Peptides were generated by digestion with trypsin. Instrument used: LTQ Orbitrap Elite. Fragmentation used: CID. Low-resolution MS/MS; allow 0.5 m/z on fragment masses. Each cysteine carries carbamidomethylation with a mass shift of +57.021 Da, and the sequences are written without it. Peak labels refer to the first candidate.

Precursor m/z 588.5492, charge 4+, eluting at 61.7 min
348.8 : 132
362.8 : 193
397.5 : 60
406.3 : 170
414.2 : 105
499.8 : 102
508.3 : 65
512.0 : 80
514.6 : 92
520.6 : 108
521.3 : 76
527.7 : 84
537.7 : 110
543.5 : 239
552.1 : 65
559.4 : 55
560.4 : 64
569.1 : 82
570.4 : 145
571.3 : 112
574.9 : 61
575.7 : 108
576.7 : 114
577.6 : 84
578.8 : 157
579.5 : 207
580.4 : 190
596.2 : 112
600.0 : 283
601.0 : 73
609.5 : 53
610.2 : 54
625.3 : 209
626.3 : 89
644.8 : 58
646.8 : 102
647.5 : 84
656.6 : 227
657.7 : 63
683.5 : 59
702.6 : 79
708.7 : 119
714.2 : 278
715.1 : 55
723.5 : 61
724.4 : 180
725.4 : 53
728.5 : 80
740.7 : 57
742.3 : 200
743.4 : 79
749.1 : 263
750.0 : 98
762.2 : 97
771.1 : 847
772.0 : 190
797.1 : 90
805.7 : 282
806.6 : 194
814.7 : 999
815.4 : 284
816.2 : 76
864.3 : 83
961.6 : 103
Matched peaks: 508.3 (y4) | 742.3 (y6 +YA) | 600.0 (y10++) | 656.6 (y11++ +L) | 771.1 (y13++ +ND) | 814.7 (y14++ +S) | 864.3 (y15++ +V) | 414.2 (b4) | 625.3 (b6 +PN) | 724.4 (b7 +V) | 362.8 (b7++) | 406.3 (b8++ +S) | 520.6 (b10++ +ND) | 749.1 (b14++) | 626.3 (b6 M+1) | 725.4 (b7 M+1) | 743.4 (y6 M+1)
Candidate sequences:
- KPGMPNVSNDLSQKLYATMEK | 0.99
PTMs: none
Chemical formula: C101H167N27O33S2
Theoretical neutral mass: 2350.1661 Da
Precursor mass error: +0.7 ppm
Bonds covered: 9 of 20
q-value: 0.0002
Organism: Homo sapiens
Precursor neutral mass: 2350.168 Da
Residues whose order the peaks leave open: K1-M4, P5-N6, N9-D10, S12-K14, Y16-A17, T18-K21